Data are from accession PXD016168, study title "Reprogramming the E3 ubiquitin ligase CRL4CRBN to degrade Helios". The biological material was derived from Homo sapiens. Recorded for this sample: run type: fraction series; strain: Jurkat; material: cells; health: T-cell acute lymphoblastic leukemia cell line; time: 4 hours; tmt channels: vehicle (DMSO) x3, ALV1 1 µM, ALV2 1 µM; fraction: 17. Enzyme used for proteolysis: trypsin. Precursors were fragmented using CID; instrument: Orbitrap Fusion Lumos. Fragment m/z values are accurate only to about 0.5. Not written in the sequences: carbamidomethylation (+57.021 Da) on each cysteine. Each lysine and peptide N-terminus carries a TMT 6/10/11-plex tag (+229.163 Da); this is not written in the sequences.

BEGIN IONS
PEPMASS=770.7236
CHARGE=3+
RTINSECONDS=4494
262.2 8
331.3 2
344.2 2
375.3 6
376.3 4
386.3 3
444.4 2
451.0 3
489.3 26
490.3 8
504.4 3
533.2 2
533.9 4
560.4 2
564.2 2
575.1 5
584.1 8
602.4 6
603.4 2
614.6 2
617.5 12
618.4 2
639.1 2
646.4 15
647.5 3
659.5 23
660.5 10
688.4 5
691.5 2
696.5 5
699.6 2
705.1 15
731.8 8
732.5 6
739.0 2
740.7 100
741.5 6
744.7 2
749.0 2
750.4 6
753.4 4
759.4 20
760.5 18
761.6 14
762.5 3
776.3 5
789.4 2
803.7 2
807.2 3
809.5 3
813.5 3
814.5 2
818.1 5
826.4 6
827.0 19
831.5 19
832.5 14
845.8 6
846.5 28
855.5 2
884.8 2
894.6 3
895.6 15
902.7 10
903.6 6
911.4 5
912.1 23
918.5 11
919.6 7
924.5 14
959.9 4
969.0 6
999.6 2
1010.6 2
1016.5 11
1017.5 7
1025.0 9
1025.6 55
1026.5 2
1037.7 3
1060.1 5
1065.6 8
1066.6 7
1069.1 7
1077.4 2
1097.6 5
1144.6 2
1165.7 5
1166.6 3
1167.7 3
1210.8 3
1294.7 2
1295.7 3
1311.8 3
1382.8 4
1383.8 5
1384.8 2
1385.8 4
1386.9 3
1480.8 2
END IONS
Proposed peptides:
* DSQQTEFTQNAATGLNISR, probability 99%
Mods: only the fixed ones
Molecular formula: C93[13C]4H157N28[15N]O36
Monoisotopic mass: 2309.1451 Da
Error: +1.7 ppm
Backbone bonds with an ion: 15 of 18
Protein: NEDD4-binding protein 1 (N4BP1, O75113)
Precursor neutral mass: 2309.149 Da
Annotated peaks: 262.2 (y2), 375.3 (y3), 489.3 (y4), 490.3 (y4 isotope), 560.4 (b3), 602.4 (y5), 603.4 (y5 isotope), 659.5 (y6), 660.5 (y6 isotope), 688.4 (b4), 705.1 (b10++), 740.7 (b11++), 760.5 (y7), 789.4 (b5), 813.5 (y8-H2O), 831.5 (y8), 902.7 (y9 or b15-H2O++), 918.5 (b6), 919.6 (b6 isotope), 999.6 (y10-NH3), 1016.5 (y10), 1017.5 (y10 isotope), 1025.0 (b17++), 1065.6 (b7), 1144.6 (y11), 1294.7 (b9)